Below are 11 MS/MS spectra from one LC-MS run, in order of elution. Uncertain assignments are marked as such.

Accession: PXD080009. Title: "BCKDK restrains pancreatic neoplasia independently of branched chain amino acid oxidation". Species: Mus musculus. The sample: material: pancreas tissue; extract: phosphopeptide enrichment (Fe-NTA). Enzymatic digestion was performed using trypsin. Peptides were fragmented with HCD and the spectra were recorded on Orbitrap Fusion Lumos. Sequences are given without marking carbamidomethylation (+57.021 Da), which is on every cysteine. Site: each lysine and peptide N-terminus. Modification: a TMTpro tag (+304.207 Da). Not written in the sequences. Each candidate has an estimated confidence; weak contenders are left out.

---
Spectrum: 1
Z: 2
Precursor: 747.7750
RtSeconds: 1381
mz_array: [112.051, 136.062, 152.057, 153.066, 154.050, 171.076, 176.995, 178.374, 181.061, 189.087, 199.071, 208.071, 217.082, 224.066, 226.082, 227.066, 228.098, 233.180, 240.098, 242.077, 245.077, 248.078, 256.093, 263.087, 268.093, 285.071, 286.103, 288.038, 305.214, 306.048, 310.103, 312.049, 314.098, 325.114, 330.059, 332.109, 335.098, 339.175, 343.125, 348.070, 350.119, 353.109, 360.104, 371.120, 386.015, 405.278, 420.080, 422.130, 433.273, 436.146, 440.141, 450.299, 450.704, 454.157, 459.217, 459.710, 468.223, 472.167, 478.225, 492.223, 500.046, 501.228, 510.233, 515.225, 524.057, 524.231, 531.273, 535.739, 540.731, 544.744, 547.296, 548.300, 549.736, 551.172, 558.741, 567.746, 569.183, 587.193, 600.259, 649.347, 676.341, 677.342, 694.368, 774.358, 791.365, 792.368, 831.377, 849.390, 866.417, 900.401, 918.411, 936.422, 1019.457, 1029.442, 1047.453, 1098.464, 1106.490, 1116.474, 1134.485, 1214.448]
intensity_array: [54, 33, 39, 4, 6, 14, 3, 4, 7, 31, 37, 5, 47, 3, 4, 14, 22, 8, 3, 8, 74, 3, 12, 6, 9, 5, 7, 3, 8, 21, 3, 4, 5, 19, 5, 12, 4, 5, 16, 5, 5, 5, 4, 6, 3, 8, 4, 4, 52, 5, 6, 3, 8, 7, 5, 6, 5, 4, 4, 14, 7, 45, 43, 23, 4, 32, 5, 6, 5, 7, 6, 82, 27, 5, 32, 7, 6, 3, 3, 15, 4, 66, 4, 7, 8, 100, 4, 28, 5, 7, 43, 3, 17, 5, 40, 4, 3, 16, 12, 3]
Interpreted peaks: 263.09 is y2; 350.12 is y3; 433.27 is b1; 548.30 is b2; 677.34 is b3; 792.37 is b4; 849.39 is b5; 245.08 is y2-H2O; 332.11 is y3-H2O; 531.27 is b2-NH3; 774.36 is b4-H2O; 831.38 is b5-H2O; 918.41 is b6-H3PO4; 1047.45 is b7-H3PO4; 1134.49 is b8-H3PO4; 1214.45 is b8-H2O; 405.28 is a1; 649.35 is a3; 360.10 is int. DED; 305.21 is whole tag
Proposed peptides: {"QDEDGS[+79.9663]ESED": 0.99}
Modified residues: phosphorylation on S6 | Formula: C48[13C]7H85N12[15N]2O32P | Source protein: Ribosomal protein eL22-like 1 (Rpl22l1, Q9D7S7)

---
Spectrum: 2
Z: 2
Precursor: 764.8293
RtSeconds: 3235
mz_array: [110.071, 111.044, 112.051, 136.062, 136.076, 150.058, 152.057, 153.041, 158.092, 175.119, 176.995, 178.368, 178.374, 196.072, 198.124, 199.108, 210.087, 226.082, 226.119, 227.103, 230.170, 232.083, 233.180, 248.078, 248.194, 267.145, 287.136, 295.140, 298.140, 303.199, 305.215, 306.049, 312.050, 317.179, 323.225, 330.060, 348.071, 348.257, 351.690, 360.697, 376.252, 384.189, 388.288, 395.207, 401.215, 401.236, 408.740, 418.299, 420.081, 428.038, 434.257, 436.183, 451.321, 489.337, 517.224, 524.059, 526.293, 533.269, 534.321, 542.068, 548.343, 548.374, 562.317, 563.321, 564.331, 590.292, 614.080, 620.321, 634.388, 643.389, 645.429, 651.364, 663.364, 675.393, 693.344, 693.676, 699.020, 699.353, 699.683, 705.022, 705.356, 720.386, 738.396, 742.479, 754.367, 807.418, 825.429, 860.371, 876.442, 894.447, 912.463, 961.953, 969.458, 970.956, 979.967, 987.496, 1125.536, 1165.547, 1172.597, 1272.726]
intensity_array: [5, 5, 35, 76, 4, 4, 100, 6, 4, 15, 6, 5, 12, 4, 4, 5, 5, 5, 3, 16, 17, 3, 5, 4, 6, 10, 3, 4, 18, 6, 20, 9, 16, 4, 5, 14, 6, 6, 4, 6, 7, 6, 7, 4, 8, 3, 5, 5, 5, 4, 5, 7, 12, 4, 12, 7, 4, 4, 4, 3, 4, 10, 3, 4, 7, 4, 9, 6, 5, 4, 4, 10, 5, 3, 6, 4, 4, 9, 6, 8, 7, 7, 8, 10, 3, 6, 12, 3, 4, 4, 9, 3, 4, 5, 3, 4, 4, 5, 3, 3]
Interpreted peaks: 150.06 is y1; 376.25 is b1; 564.33 is b3; 651.36 is b4; 738.40 is b5; 825.43 is b6; 912.46 is b7; 720.39 is b5-H2O; 807.42 is b6-H2O; 894.45 is b7-H2O; 1125.54 is b10-H3PO4; 348.26 is a1; 305.22 is whole tag
Proposed peptides: {"ATSSSSSSS[+79.9663]GVGM": 0.55, "ATSSSSSS[+79.9663]SGVGM": 0.30}
The fragments leave the site open.
Source protein: Lamin-B2 (Lmnb2, P21619)

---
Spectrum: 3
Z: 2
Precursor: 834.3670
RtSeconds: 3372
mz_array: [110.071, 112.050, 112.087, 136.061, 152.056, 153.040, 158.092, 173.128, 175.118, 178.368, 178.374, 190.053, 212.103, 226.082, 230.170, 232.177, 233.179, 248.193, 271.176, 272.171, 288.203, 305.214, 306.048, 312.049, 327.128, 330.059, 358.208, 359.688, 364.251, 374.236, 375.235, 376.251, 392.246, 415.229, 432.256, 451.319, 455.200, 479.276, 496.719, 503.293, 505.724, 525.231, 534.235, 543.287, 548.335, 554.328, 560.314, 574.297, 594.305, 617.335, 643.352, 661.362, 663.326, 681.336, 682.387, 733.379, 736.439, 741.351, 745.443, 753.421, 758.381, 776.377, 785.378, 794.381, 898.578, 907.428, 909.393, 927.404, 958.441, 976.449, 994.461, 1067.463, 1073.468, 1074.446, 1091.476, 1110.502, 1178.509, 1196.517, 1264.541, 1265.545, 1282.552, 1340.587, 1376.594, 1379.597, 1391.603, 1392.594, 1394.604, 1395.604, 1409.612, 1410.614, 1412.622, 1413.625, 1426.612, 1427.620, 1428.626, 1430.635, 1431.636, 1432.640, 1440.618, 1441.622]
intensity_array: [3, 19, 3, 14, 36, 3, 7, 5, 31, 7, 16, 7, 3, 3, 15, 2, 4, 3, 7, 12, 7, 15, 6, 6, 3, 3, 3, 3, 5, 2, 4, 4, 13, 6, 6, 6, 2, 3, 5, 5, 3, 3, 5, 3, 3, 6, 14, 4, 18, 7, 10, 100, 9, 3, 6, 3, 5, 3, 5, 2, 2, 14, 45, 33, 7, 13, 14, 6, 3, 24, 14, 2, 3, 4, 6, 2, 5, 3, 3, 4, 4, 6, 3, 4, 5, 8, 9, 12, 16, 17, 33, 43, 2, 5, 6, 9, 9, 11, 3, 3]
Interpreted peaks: 175.12 is y1; 288.20 is y2; 375.24 is y3; 432.26 is y4; 503.29 is y5; 560.31 is y6; 661.36 is y7; 907.43 is y9; 392.25 is b1; 479.28 is b2; 594.31 is b3; 158.09 is y1-NH3; 271.18 is y2-NH3; 358.21 is y3-NH3; 415.23 is y4-NH3; 543.29 is y6-NH3; 643.35 is y7-H2O; 758.38 is y8-H2O; 976.45 is y10-H3PO4; 1091.48 is y11-H3PO4; 1178.51 is y12-H3PO4; 663.33 is b4-H3PO4; 909.39 is b6-H3PO4; 1067.46 is b8-H3PO4; 1282.55 is b11-H3PO4; 364.25 is a1; 785.38 is precursor-H3PO4(2+); 112.09 is imm. R-NH3; 305.21 is whole tag
Proposed peptides: {"SSDS[+79.9663]MDTGAGSIR": 0.99}
Modified residues: phosphorylation on S4 | Formula: C56[13C]7H108N17[15N]2O29PS | Source protein: ATPase inhibitor, mitochondrial (Atp5if1, O35143)

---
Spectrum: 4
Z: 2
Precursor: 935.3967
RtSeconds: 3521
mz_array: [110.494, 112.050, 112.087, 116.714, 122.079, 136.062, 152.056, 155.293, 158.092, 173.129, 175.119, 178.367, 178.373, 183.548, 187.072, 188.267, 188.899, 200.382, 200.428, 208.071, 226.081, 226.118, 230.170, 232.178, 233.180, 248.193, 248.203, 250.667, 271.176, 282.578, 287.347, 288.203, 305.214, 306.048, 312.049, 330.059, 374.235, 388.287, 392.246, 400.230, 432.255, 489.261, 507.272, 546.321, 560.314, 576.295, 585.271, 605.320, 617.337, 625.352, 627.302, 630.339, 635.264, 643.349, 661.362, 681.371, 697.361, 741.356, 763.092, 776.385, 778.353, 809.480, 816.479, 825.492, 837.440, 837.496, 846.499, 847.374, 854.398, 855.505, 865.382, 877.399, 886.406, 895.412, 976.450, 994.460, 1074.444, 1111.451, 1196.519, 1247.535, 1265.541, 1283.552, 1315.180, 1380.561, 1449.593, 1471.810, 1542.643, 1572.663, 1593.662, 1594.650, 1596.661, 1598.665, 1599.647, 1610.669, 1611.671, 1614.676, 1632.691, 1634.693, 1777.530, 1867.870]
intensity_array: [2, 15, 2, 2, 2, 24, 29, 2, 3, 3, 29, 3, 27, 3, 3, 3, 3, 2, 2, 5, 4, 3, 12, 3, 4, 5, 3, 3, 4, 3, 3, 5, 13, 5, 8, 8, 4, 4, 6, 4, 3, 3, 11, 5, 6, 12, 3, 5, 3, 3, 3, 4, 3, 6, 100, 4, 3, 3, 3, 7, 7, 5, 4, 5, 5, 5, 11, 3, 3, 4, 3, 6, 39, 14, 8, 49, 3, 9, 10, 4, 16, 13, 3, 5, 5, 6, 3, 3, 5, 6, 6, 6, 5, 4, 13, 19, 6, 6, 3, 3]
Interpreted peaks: 175.12 is y1; 288.20 is y2; 432.26 is y4; 560.31 is y6; 661.36 is y7; 776.39 is y8; 994.46 is y10; 1196.52 is y12; 392.25 is b1; 507.27 is b2; 158.09 is y1-NH3; 271.18 is y2-NH3; 643.35 is y7-H2O; 976.45 is y10-H2O; 1265.54 is y13-H3PO4; 1380.56 is y14-H3PO4; 489.26 is b2-H2O; 576.30 is b3-H3PO4; 778.35 is b5-H3PO4; 865.38 is b6-H3PO4; 1111.45 is b8-H3PO4; 886.41 is precursor-H3PO4(2+); 112.09 is imm. R-NH3; 305.21 is whole tag
Proposed peptides: {"SDS[+79.9663]SDSMDTGAGSIR": 0.98}
Modified residues: phosphorylation on S3 | Formula: C63[13C]7H118N19[15N]2O34PS | Source protein: ATPase inhibitor, mitochondrial (Atp5if1, O35143)

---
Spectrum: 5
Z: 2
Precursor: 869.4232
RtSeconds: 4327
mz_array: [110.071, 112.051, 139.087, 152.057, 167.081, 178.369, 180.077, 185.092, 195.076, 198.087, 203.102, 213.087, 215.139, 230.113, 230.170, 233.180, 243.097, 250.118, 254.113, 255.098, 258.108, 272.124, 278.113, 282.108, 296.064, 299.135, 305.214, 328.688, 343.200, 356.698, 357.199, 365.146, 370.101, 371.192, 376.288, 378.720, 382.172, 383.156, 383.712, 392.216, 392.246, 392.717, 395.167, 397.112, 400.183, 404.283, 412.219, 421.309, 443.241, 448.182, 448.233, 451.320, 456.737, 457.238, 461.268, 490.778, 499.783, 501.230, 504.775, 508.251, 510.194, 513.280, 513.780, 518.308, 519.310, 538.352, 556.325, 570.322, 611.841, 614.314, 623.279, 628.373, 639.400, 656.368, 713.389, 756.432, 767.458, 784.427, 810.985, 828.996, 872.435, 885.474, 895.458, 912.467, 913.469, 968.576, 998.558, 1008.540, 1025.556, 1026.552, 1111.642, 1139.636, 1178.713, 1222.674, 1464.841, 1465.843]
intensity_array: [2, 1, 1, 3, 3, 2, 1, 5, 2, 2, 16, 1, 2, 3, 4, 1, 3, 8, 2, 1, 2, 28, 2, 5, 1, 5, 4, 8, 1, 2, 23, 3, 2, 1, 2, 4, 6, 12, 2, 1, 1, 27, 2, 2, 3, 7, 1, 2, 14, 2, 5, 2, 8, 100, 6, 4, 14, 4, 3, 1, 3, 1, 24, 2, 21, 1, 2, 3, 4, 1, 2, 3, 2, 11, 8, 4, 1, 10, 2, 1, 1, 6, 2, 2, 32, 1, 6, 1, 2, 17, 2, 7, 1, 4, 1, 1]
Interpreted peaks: 203.10 is y2; 370.10 is y3; 404.28 is b1; 519.31 is b2; 656.37 is b3; 713.39 is b4; 784.43 is b5; 913.47 is b6; 457.24 is b6(2+); 1026.55 is b7; 513.78 is b7(2+); 1139.64 is b8; 570.32 is b8(2+); 185.09 is y2-H2O; 272.12 is y3-H3PO4; 400.18 is y4-H3PO4; 501.23 is y5-H3PO4; 614.31 is y6-H3PO4; 895.46 is b6-H2O; 448.23 is b6-H2O(2+); 1008.54 is b7-H2O; 504.78 is b7-H2O(2+); 1222.67 is b9-H2O; 611.84 is b9-H2O(2+); 376.29 is a1; 628.37 is a3; 756.43 is a5; 885.47 is a6; 998.56 is a7; 1111.64 is a8; 215.14 is int. IT; 230.11 is int. TQ; 258.11 is int. GAE; 296.06 is int. QS[+79.9663]; 343.20 is int. ITQ; 371.19 is int. GAEI; 395.17 is int. HGAE; 397.11 is int. TQS[+79.9663]; 510.19 is int. ITQS[+79.9663]; 110.07 is imm. H; 305.21 is whole tag
Proposed peptides: {"VDHGAEIITQS[+79.9663]PS": 0.85, "VDHGAEIIT[+79.9663]QSPS": 0.10}
The fragments leave the site open.
Modified residues: phosphorylation on S11 | Formula: C65[13C]7H118N17[15N]2O28P | Source protein: Microtubule-associated protein 2 (Map2, P20357)

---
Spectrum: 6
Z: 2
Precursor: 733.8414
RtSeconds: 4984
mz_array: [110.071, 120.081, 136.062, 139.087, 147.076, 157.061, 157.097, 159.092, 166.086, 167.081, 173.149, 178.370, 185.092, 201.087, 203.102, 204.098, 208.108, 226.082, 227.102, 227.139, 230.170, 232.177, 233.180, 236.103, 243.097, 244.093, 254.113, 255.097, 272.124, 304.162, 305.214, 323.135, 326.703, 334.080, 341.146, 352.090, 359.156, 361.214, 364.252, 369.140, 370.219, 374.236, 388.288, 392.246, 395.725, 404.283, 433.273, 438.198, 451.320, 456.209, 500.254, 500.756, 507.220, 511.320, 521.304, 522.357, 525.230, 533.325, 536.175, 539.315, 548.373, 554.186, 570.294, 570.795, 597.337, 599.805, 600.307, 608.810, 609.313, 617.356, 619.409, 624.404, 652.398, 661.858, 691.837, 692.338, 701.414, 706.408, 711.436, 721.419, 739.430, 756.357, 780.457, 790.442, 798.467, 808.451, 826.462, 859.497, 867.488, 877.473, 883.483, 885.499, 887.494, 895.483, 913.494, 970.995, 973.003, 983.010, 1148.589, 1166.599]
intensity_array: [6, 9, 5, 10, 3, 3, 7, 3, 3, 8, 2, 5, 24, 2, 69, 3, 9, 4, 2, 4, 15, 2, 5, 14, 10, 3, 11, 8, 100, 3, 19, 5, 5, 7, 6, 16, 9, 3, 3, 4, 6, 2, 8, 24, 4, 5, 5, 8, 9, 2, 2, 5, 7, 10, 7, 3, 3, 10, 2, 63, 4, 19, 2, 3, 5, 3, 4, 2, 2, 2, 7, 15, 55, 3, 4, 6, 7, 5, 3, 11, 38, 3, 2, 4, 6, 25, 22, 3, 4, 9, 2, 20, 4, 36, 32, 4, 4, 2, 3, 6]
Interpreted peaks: 203.10 is y2; 554.19 is y5; 392.25 is b1; 539.32 is b2; 652.40 is b3; 739.43 is b4; 826.46 is b5; 913.49 is b6; 185.09 is y2-H2O; 272.12 is y3-H3PO4; 352.09 is y3-H2O; 359.16 is y4-H3PO4; 456.21 is y5-H3PO4; 536.18 is y5-H2O; 521.30 is b2-H2O; 721.42 is b4-H2O; 808.45 is b5-H2O; 895.48 is b6-H2O; 1166.60 is b9-H3PO4; 364.25 is a1; 511.32 is a2; 624.40 is a3; 711.44 is a4; 798.47 is a5; 885.50 is a6; 120.08 is imm. F; 305.21 is whole tag
Proposed peptides: {"SFISSSPSS[+79.9663]PS": 0.98}
Modified residues: phosphorylation on S9 | Formula: C54[13C]7H97N12[15N]2O25P | Source protein: Sorbin and SH3 domain-containing protein 2 (Sorbs2, Q3UTJ2)

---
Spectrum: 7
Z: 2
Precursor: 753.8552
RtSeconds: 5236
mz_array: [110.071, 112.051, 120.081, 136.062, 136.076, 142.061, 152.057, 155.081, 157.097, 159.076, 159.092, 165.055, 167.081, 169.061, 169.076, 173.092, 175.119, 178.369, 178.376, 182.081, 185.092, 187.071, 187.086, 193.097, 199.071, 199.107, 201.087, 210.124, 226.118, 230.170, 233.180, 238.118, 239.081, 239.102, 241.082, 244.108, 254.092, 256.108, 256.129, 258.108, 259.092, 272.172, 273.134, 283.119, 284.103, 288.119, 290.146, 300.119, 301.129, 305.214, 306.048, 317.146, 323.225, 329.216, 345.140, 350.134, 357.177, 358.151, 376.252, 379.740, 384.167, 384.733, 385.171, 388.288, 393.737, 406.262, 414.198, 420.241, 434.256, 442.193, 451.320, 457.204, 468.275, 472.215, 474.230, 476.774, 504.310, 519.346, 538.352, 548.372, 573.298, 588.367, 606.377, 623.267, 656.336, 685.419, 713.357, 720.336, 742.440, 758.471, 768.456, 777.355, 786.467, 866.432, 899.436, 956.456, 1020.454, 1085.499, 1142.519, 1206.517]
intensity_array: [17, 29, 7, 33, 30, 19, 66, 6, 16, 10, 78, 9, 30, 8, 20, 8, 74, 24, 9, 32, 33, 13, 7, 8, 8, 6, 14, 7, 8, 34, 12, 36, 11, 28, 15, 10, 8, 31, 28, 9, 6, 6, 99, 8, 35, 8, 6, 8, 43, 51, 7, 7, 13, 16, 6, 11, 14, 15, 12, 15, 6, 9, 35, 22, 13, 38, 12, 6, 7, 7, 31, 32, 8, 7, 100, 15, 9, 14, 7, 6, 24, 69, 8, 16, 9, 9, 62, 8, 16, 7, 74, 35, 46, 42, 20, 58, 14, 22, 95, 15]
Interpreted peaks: 182.08 is y1; 239.10 is y2; 623.27 is y6; 406.26 is b1; 519.35 is b2; 606.38 is b3; 350.13 is y3-H2O; 588.37 is b3-H2O; 685.42 is b4-H2O; 786.47 is b5-H3PO4; 866.43 is b5-H2O; 136.08 is imm. Y; 305.21 is whole tag
Proposed peptides: {"TLSPT[+79.9663]PSAEGY": 0.55, "TLS[+79.9663]PTPSAEGY": 0.40}
The fragments leave the site open.
Source protein: Actin-binding LIM protein 1 (Ablim1, Q8K4G5)

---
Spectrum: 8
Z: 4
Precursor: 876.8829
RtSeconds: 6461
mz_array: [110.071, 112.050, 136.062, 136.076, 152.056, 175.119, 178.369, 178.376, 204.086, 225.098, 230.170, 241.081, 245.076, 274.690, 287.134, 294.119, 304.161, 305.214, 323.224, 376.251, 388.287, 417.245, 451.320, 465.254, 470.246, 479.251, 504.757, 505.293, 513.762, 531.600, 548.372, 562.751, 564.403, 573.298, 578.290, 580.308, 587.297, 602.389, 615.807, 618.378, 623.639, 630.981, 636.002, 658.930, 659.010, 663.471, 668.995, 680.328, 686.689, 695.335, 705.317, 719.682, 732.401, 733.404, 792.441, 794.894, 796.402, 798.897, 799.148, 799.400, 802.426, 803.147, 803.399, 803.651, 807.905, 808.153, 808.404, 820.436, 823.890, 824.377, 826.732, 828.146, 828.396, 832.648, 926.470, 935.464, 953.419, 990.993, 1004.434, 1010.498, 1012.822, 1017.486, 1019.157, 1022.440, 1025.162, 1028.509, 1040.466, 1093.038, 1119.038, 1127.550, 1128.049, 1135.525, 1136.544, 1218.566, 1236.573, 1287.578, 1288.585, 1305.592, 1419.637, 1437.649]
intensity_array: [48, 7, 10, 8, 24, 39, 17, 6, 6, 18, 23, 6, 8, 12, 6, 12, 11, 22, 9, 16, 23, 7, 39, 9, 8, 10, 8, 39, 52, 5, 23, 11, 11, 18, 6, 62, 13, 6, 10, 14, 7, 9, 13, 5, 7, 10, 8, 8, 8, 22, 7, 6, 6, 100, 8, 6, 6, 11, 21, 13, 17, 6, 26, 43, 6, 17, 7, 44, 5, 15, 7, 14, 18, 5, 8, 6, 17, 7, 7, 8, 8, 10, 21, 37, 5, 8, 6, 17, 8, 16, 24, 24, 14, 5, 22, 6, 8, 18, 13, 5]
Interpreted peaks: 175.12 is y1; 304.16 is y2; 417.25 is y3; 580.31 is y4; 695.34 is y5; 824.38 is y6; 953.42 is y7; 376.25 is b1; 505.29 is b2; 618.38 is b3; 733.40 is b4; 820.44 is b5; 479.25 is b6(2+); 562.75 is b7(2+); 287.13 is y2-NH3; 1022.44 is y8-H3PO4; 1135.53 is y9-H3PO4; 1236.57 is y10-H3PO4; 802.43 is b5-H2O; 470.25 is b6-H2O(2+); 513.76 is b7-H3PO4(2+); 587.30 is b8-H3PO4(2+); 615.81 is b9-H3PO4(2+); 680.33 is b10-H3PO4(2+); 792.44 is a5; 225.10 is int. SH; 245.08 is int. ED; 110.07 is imm. H; 136.08 is imm. Y; 305.21 is whole tag
Proposed peptides: {"AEIDSHS[+79.9663]FGEKNS[+79.9663]TLS[+79.9663]EEDYIER": 0.95}
Modified residues: phosphorylation on S7, phosphorylation on S13 and phosphorylation on S16 | Formula: C128[13C]14H223N32[15N]4O60P3 | Source protein: BCL2/adenovirus E1B 19 kDa protein-interacting protein 3 (Bnip3, O55003)

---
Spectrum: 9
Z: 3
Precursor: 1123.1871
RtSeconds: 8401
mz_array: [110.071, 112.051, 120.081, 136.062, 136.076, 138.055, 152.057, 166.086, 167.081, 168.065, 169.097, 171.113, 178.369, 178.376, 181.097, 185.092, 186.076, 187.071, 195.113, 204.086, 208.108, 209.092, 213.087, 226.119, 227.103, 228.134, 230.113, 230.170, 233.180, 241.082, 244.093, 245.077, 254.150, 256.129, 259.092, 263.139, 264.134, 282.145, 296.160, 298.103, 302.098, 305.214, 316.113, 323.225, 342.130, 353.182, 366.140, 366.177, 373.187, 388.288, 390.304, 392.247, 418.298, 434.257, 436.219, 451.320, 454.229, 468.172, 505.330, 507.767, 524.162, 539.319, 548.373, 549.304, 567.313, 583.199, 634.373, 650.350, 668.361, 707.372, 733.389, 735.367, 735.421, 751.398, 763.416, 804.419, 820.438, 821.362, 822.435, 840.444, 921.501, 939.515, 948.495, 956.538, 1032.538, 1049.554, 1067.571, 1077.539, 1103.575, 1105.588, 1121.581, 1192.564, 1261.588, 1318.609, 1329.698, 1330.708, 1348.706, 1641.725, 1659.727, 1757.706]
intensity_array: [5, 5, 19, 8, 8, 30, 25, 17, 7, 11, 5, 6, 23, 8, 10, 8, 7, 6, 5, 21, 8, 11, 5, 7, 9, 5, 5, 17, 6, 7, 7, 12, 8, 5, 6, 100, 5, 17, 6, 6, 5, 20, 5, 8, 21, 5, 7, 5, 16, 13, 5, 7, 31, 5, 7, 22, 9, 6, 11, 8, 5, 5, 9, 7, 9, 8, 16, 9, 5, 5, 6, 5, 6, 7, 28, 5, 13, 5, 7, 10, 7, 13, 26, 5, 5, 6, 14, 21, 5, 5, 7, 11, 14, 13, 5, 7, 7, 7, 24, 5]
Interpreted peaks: 166.09 is y1; 263.14 is y2; 1329.70 is y13; 418.30 is b1; 505.33 is b2; 634.37 is b3; 763.42 is b4; 820.44 is b5; 948.50 is b6; 1077.54 is b7; 1192.56 is b8; 1757.71 is b13; 373.19 is y3-H2O; 1261.59 is b9-H3PO4; 1318.61 is b10-H3PO4; 1659.73 is b13-H3PO4; 390.30 is a1; 735.42 is a4; 256.13 is int. PTG; 264.13 is int. PPS-H2O; 282.15 is int. PPS; 296.16 is int. PPT; 298.10 is int. EEG-H2O; 316.11 is int. EEG; 342.13 is int. PED; 353.18 is int. PPTG; 454.23 is int. PPTGT; 567.31 is int. PPTGTL; 120.08 is imm. F; 305.21 is whole tag; 1330.71 is y13+i
Proposed peptides: {"LSEEGQEDS[+79.9663]GPEDPPSPPTGTLTTAVQPF": 0.99}
Modified residues: phosphorylation on S9 | Formula: C136[13C]7H221N32[15N]2O57P | Source protein: U5 small nuclear ribonucleoprotein TSSC4 (Tssc4, Q9JHE7)

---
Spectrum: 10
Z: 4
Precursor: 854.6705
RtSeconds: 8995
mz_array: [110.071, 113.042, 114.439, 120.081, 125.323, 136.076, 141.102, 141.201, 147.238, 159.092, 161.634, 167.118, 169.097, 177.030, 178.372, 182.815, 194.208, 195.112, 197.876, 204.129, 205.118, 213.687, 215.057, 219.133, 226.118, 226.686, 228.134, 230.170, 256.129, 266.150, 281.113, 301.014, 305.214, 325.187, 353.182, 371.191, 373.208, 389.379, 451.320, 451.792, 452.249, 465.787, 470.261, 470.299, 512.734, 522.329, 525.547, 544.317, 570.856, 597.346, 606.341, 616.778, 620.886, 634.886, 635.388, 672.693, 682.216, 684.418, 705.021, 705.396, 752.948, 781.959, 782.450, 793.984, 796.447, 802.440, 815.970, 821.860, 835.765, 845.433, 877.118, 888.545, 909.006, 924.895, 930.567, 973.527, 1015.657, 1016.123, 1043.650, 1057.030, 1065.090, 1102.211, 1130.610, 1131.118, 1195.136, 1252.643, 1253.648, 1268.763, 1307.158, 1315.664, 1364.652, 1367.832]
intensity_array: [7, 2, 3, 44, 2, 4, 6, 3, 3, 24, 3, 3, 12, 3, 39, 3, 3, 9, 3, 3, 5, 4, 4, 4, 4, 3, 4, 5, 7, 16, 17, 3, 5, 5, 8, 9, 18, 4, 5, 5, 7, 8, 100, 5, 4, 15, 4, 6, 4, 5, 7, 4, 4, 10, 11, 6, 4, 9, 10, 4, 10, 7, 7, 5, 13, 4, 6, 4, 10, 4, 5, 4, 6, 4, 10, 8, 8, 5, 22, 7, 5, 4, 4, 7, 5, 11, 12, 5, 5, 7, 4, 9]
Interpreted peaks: 205.12 is y2; 373.21 is y4; 470.26 is y5; 930.57 is b6; 465.79 is b6(2+); 1043.65 is b7; 522.33 is b7(2+); 570.86 is b8(2+); 1268.76 is b9; 634.89 is b9(2+); 1367.83 is b10; 684.42 is b10(2+); 752.95 is b11(2+); 452.25 is y5-H2O; 815.97 is b13-H3PO4(2+); 909.01 is b14-H3PO4(2+); 973.53 is b15-H3PO4(2+); 1057.03 is b16-H2O(2+); 1130.61 is b18-H3PO4(2+); 1195.14 is b19-H3PO4(2+); 1252.64 is b20-H3PO4(2+); 1015.66 is a7; 141.10 is int. AP-CO; 167.12 is int. PP-CO; 169.10 is int. AP; 195.11 is int. PP; 226.12 is int. PQ; 228.13 is int. QV; 256.13 is int. SAP; 266.15 is int. APP; 325.19 is int. PQV; 353.18 is int. SAPP; 371.19 is int. ELAG; 110.07 is imm. H; 159.09 is imm. W; 305.21 is whole tag; 635.39 is b9(2+)+i; 1131.12 is b18-H3PO4(2+)+i
Proposed peptides: {"RELAGVLPQVHGS[+79.9663]WESLNEDWSAPPASV": 0.98}
Modified residues: phosphorylation on S13 | Formula: C143[13C]7H229N38[15N]2O49P | Source protein: CDC42 effector protein 1 (Cdc42ep1, A0A0R4J0S1)

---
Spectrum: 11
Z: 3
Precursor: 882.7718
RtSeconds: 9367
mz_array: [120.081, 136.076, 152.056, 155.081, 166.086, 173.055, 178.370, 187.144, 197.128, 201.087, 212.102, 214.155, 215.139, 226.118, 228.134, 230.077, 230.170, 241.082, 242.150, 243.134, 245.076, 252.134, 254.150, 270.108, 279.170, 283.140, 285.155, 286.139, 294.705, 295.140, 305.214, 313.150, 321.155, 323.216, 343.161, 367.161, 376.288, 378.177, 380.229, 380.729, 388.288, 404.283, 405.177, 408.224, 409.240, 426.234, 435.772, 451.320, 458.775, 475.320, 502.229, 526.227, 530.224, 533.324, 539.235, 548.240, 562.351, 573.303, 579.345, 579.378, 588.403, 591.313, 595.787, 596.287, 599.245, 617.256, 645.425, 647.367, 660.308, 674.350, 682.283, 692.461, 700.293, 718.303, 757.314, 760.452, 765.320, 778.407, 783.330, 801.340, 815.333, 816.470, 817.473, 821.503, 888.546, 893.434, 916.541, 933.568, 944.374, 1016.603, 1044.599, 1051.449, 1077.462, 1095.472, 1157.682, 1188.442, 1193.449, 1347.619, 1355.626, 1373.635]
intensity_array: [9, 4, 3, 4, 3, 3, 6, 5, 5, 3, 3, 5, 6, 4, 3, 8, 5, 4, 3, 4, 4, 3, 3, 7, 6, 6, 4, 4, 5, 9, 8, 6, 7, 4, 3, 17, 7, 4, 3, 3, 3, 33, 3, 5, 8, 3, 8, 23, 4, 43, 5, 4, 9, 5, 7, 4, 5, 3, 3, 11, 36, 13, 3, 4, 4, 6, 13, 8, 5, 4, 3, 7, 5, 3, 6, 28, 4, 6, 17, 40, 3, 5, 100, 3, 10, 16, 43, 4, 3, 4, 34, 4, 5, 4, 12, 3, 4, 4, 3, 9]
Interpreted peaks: 166.09 is y1; 279.17 is y2; 591.31 is y6; 404.28 is b1; 475.32 is b2; 588.40 is b3; 645.43 is b4; 760.45 is b5; 817.47 is b6; 916.54 is b7; 1044.60 is b8; 1157.68 is b9; 573.30 is y6-H2O; 674.35 is y7-H3PO4; 376.29 is a1; 888.55 is a7; 1016.60 is a8; 155.08 is int. PG; 173.06 is int. GD; 187.14 is int. TL-CO; 197.13 is int. TL-H2O; 212.10 is int. PGG; 214.16 is int. QL-CO; 215.14 is int. TL; 228.13 is int. VQ; 230.08 is int. GDG; 242.15 is int. QL; 252.13 is int. PPG; 270.11 is int. PGD; 285.16 is int. GVQ; 286.14 is int. LGD; 313.15 is int. PGGT; 343.16 is int. LGDG; 367.16 is int. PPGD; 426.23 is int. PGGTL; 530.22 is int. PPGDY; 617.26 is int. PPGDYS; 120.08 is imm. F; 136.08 is imm. Y; 305.21 is whole tag
Proposed peptides: {"VALGDGVQLPPGDYSTT[+79.9663]PGGTLF": 0.70, "VALGDGVQLPPGDYS[+79.9663]TTPGGTLF": 0.15, "VALGDGVQLPPGDY[+79.9663]STTPGGTLF": 0.05, "VALGDGVQLPPGDYST[+79.9663]TPGGTLF": 0.05}
The fragments leave the site open.
Source protein: Eukaryotic translation initiation factor 4E-binding protein 1 (Eif4ebp1, Q60876)